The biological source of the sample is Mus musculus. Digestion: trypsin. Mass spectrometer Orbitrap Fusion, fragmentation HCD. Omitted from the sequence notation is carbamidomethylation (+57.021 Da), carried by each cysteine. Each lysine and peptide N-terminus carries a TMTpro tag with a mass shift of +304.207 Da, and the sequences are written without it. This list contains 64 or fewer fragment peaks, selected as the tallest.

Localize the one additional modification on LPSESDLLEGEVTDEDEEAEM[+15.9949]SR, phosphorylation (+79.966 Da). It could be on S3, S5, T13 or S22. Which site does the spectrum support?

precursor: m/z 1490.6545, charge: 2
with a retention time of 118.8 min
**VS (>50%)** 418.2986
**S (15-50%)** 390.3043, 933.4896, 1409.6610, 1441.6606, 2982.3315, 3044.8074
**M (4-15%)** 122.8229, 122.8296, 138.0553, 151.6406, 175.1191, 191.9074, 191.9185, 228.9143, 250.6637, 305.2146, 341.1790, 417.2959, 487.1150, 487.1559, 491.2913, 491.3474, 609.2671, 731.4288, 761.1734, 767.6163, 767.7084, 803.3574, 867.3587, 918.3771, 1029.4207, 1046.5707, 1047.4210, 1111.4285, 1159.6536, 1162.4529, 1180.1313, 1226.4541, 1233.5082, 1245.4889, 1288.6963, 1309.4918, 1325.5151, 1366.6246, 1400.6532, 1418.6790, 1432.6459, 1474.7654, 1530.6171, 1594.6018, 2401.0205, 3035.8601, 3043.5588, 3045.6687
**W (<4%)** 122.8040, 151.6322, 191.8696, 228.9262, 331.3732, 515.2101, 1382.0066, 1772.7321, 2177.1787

The modification is placed on T13, which gives LPSESDLLEGEVT[+79.9663]DEDEEAEM[+15.9949]SR. b6+ at 933.4896, b7+ at 1046.5707 and b9+ at 1288.6963 can be explained by T13 but not by S5. y7+ at 867.3587, y9+ at 1111.4285 and y10+ at 1226.4541 will fit T13 but will not fit S22. The ion evidence from b6+ at 933.4896, b7+ at 1046.5707 and b9+ at 1288.6963 matches a modified T13 and not a modification on S3.

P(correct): 99%
Peaks accounted for: 418.2986 is b1+; 1441.6606 is p-H3PO4++; 390.3043 is a1+; 933.4896 is b6+; 1047.4210 is y9-CH4SO+; 1046.5707 is b7+; 305.2146 is intact tag; 1288.6963 is b9+; 731.4288 is b4+; 1159.6536 is b8+; 1474.7654 is b11+; 803.3574 is y7-CH4SO+; 867.3587 is y7+; 1162.4529 is y10-CH4SO+; 1309.4918 is y11-H3PO4+; 918.3771 is y8-CH4SO+; 1594.6018 is y14-H3PO4+; 1111.4285 is y9+; 1226.4541 is y10+; 609.2671 is y5+; 175.1191 is y1+